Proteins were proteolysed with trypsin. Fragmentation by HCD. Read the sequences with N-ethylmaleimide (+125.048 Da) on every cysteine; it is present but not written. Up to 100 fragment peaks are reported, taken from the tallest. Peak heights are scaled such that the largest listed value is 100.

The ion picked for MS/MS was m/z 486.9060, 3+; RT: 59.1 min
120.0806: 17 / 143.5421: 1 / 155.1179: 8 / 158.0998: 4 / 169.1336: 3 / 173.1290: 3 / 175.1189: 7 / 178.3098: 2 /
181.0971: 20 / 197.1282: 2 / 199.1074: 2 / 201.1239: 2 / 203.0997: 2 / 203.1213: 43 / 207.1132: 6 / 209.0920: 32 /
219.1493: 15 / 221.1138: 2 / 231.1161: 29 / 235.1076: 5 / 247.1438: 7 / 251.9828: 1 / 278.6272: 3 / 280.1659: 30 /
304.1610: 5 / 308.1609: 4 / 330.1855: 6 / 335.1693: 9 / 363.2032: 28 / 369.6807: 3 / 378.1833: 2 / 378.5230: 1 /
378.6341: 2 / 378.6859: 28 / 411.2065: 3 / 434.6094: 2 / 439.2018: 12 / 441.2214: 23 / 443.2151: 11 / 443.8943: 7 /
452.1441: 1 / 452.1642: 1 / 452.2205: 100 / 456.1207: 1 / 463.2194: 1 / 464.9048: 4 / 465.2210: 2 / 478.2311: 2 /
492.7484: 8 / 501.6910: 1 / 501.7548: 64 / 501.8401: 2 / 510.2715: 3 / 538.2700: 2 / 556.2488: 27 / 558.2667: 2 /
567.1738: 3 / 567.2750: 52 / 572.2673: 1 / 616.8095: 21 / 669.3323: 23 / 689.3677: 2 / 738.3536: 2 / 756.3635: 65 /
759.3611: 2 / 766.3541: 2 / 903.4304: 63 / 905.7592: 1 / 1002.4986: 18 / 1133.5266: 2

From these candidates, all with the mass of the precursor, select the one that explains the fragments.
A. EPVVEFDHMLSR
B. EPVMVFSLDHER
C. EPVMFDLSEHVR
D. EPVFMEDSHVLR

Option: B; peptide: EPVMVFSLDHER. Matches (b and y ions) = 4 for A, 16 for B, 6 for C and 4 for D.

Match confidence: confident
Ion assignments: 175.1189: y1, 304.1610: y2, 441.2214: y3, 221.1138: y3 2+, 556.2488: y4, 278.6272: y4 2+, 669.3323: y5, 335.1693: y5 2+, 756.3635: y6, 378.6859: y6 2+, 903.4304: y7, 452.2205: y7 2+, 1002.4986: y8, 501.7548: y8 2+, 567.2750: y9 2+, 616.8095: y10 2+, 443.8943: y11 3+, 738.3536: y6-H2O, 369.6807: y6-H2O 2+, 443.2151: y7-H2O 2+, 492.7484: y8-H2O 2+, 558.2667: y9-H2O 2+, 209.0920: b2-H2O, 308.1609: b3-H2O, 439.2018: b4-H2O, 538.2700: b5-H2O, 199.1074: a2, 169.1336: internal PV-CO, 173.1290: internal SL-CO, 197.1282: internal PV, 201.1239: internal SL, 203.1213: internal VM-CO, 207.1132: internal FS-CO, 219.1493: internal VF-CO, 231.1161: internal VM, 235.1076: internal FS, 247.1438: internal VF, 330.1855: internal VMV, 378.1833: internal MVF, 463.2194: internal FSLD, 120.0806: Imm-F